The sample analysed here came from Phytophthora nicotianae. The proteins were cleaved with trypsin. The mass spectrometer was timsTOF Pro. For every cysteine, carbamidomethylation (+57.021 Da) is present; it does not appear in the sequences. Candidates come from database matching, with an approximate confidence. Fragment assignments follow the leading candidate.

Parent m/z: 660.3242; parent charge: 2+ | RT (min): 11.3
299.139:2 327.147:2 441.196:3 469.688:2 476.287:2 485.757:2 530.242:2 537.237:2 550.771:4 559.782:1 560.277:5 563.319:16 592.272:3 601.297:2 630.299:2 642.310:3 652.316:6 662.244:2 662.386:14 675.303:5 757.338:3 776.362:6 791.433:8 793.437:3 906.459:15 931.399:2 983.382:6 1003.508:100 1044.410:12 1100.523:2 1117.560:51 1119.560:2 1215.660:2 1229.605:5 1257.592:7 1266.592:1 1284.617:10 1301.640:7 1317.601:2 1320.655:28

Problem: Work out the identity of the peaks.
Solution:
y4	476.287
y5 +S	563.319
y6 +V	662.386
y7 +E	791.433
y8 +D	906.459
y9 +P	1003.508
y10 +N	1117.560
b7	757.338
y10-17	1100.523
y10-17^2+	550.771
y11-17^2+	601.297
b3-18	299.139

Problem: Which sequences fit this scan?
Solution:
- TTNPDEVSTTVR | firm, 99%

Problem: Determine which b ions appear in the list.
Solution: b7.

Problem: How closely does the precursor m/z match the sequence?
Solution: Theory gives m/z 660.3255; the error is then -2.0 ppm.

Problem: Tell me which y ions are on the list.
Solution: y4, y5, y6, y7, y8, y9 and y10.